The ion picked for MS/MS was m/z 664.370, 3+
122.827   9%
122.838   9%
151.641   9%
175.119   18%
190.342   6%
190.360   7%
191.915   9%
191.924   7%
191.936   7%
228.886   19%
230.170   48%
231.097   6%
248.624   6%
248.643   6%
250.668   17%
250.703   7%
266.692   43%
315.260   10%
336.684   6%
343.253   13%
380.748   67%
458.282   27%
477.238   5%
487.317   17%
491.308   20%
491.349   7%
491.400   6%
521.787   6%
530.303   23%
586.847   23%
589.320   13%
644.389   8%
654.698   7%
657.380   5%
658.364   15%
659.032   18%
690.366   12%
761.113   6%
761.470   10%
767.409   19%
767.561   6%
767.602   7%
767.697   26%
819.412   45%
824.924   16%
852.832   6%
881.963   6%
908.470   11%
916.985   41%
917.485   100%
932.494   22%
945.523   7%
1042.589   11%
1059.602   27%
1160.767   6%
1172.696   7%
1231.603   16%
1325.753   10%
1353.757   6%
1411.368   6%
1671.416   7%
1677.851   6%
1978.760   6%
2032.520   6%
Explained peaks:
- 380.748: y4^2+
- 230.170: cleaved tag
- 819.412: b5
- 266.692: y2^2+
- 1059.602: y7
- 458.282: b2
- 530.303: y7^2+
- 586.847: y8^2+
- 932.494: b6
- 767.409: y11^2+
- 175.119: y1
- 824.924: y12^2+
- 1231.603: b9
- 658.364: p-18^3+
- 589.320: b3
- 343.253: b1
- 690.366: b4
- 315.260: a1
- 644.389: y3-17
- 1172.696: y8
- 945.523: y6-17
- 521.787: y7-17^2+
- 231.097: internal-TE
Shortlist:
1) (tmt)-IDMTELPSDVEK(tmt)R: almost certain, 99%
Mods: a TMT 6/10/11-plex tag on the N-terminus and a TMT 6/10/11-plex tag on K12 | Formula: C80[13C]8H149N19[15N]2O28S | Calculated monoisotopic mass: 1990.0811 Da | Bond coverage: 9 of 12 | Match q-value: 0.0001 | Protein: Chromosome partitioning protein ParB (BWR10_11270, A0A0D6U674) | Organism: Lacticaseibacillus rhamnosus | Measured neutral mass: 1990.088 Da | Order taken from the database: P7-D9, V10-E11

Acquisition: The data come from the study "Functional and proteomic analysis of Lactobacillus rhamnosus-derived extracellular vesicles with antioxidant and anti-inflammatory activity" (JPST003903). Biological source: Lacticaseibacillus rhamnosus. The digest was prepared with trypsin. Fragmentation was carried out by HCD.